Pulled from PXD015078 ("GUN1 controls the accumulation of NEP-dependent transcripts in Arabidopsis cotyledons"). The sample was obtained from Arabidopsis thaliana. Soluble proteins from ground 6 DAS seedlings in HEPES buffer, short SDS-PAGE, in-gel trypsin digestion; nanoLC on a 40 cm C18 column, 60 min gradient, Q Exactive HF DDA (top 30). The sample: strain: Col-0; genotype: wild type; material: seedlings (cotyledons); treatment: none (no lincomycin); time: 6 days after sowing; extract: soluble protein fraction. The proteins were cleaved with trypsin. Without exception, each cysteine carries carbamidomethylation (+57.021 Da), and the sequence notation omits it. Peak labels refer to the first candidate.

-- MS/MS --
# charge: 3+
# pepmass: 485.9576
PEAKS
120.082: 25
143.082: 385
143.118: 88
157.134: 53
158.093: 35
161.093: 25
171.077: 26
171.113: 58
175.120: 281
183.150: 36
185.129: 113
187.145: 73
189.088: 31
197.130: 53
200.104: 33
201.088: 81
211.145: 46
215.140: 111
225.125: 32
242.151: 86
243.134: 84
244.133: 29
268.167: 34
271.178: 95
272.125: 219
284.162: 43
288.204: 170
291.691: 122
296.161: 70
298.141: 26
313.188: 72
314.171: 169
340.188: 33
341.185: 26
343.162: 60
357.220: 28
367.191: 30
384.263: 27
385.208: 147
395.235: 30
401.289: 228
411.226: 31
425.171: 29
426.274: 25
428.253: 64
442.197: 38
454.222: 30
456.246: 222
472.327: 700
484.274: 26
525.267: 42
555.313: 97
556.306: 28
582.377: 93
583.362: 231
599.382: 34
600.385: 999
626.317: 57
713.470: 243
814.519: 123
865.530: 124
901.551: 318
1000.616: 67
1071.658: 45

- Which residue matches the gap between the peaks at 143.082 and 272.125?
  Spacing 129.043 -> glutamate (E), residue mass 129.043.

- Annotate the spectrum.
  b(2): 143.082
int AV-CO: 143.118
int LA-CO: 157.134
y(1)-NH3: 158.093
int ST-CO: 161.093
int ST-H2O: 171.077
int AV: 171.113
y(1): 175.120
int LA: 185.129
int TL-CO: 187.145
int ST: 189.088
int TL-H2O: 197.130
int QA: 200.104
int AE: 201.088
int TL: 215.140
int EL-H2O: 225.125
int LQ: 242.151
int EL: 243.134
a(3): 244.133
y(2)-NH3: 271.178
b(3): 272.125
y(2): 288.204
int AEL-H2O: 296.161
int LQA: 313.188
int AEL: 314.171
y(3)-NH3: 384.263
b(4): 385.208
y(3): 401.289
int LQAL: 426.274
a(5): 428.253
b(5): 456.246
y(4): 472.327
b(6): 555.313
y(5)-NH3: 583.362
y(5): 600.385
y(6): 713.470
y(7): 814.519
y(8): 901.551
y(9): 1000.616
y(10): 1071.658

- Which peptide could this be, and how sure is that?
  1. AAELAVSTLQALLR, probability 99%